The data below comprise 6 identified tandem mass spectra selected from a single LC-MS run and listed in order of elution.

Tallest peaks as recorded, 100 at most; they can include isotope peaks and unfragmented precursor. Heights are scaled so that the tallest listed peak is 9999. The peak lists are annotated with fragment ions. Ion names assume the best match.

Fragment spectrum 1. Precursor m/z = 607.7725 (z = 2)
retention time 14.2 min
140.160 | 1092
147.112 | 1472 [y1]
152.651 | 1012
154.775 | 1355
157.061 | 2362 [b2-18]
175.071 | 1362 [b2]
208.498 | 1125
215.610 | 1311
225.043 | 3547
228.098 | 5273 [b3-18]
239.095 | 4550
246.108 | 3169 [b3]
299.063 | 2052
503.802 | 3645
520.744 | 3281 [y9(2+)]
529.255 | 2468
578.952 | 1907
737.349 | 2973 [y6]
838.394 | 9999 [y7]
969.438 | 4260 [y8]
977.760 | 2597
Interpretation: SSAMTMSDKEK, very high, 99%

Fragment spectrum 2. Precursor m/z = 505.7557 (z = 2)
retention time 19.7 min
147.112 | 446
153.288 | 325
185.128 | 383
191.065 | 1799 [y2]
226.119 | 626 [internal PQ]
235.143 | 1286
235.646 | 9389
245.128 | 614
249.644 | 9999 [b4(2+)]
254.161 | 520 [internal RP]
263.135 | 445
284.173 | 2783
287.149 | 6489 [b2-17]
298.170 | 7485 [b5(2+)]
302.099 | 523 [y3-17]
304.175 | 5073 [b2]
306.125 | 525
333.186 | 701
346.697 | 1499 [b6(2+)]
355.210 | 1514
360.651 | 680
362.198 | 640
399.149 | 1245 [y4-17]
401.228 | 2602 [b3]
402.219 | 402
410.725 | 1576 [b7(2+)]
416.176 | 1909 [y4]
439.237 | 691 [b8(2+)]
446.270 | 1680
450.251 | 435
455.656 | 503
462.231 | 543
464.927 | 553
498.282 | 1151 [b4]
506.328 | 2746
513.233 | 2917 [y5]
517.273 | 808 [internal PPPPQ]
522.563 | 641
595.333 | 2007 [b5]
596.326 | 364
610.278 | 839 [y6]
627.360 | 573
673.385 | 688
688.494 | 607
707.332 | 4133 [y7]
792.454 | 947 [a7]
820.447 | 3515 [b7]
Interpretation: FRPPPPQGD, very high, 99%

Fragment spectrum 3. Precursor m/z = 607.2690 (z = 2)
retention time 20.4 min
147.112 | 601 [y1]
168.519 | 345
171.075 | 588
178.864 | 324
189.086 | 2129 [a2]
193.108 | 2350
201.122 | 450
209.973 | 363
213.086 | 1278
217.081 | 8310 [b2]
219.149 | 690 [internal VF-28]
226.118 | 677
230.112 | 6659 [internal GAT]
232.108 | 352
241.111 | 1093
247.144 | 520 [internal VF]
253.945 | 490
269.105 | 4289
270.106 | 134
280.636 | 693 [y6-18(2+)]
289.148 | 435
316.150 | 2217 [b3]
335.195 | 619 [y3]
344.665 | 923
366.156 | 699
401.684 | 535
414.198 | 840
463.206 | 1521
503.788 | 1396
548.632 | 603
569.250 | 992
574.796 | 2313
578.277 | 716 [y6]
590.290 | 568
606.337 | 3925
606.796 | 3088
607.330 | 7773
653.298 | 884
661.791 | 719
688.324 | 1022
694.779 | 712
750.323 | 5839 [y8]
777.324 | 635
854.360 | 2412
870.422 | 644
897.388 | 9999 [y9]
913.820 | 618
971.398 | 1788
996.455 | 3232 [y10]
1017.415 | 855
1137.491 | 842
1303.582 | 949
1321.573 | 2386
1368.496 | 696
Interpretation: SEVFGDDGATSK as its M+1 isotope, high, 90%

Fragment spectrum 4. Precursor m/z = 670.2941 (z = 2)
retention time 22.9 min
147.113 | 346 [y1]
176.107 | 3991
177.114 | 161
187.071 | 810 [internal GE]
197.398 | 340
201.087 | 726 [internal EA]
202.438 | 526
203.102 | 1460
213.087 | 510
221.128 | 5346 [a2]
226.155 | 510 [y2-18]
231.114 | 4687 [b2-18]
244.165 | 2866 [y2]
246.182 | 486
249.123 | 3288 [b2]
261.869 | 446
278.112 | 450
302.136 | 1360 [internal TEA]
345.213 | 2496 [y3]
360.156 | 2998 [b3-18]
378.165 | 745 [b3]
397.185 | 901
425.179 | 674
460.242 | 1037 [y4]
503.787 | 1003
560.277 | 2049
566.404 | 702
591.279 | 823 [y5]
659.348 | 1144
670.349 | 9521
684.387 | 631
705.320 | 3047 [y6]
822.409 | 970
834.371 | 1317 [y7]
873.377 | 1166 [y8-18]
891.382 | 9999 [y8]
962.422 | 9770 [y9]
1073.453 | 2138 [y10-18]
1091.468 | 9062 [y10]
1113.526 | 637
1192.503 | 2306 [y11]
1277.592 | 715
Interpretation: FTEAGENMDTPK, very high, 99%

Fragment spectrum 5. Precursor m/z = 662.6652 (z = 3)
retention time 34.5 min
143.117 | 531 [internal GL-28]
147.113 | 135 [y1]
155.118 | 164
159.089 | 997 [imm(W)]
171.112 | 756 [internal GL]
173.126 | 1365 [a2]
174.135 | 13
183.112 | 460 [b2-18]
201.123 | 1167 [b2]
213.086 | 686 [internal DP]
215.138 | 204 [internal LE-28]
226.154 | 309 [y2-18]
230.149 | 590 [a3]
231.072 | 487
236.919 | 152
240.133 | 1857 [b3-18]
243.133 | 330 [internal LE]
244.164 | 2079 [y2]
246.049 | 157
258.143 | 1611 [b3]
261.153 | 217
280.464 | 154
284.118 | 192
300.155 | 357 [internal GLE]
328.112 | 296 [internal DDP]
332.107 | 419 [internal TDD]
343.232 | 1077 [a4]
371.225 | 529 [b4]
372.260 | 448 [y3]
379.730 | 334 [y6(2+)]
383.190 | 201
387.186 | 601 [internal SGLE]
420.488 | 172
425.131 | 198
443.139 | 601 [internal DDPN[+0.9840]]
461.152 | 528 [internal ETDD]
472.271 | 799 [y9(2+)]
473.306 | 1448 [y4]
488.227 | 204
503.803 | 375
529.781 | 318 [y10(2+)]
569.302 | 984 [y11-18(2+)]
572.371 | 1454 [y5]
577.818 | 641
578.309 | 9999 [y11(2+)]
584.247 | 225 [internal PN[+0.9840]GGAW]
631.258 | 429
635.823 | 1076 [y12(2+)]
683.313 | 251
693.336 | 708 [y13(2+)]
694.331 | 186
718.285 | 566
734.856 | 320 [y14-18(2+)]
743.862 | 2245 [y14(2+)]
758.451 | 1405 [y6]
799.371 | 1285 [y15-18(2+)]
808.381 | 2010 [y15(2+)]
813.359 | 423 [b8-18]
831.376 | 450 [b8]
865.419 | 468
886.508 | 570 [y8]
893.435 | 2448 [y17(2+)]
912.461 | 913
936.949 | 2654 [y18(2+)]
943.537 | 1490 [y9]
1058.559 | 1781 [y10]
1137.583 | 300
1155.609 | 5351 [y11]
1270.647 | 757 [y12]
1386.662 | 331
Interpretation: LSGLETDDPN[+0.9840]GGAWVTKPK, very high, 99%

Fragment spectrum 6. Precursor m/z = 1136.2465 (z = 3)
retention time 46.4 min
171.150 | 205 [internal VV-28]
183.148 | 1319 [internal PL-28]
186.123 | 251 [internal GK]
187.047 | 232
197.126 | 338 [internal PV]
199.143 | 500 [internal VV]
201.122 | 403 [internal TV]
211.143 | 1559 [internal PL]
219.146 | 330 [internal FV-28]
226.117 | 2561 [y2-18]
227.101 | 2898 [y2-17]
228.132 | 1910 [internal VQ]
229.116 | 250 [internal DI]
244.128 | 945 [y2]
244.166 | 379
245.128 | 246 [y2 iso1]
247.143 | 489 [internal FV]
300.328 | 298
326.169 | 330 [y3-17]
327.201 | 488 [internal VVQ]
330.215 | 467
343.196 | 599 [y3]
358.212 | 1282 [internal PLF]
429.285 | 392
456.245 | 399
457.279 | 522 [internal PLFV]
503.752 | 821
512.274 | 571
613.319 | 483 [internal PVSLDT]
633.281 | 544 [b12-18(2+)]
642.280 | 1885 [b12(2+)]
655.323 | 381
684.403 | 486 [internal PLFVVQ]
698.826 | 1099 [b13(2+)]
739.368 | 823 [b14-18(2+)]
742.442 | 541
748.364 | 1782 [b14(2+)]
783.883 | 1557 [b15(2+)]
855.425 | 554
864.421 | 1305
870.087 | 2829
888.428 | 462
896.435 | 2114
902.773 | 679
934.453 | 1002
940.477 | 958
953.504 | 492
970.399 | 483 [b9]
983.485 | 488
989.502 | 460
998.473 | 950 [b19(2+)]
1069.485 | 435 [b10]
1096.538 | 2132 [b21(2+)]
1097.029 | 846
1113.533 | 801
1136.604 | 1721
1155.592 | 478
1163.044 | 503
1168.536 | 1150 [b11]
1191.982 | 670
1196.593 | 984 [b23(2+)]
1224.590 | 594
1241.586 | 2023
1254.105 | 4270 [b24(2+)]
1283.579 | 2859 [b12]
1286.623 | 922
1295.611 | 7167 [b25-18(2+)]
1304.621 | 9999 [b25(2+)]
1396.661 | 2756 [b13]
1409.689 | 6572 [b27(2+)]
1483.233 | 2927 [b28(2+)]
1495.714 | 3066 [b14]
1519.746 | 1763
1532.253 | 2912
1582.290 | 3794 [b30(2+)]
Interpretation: EIESDHTGTVVDIVAEDGKPVSLDTPLFVVQP, very high, 99%

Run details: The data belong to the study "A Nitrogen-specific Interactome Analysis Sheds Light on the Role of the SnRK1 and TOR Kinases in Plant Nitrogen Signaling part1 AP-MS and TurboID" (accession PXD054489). The specimen is from Arabidopsis thaliana. Recorded for this sample: strain: PSB-D cell culture; material: cell suspension culture cells. Proteolytic enzyme: trypsin. MS instrument: Q Exactive.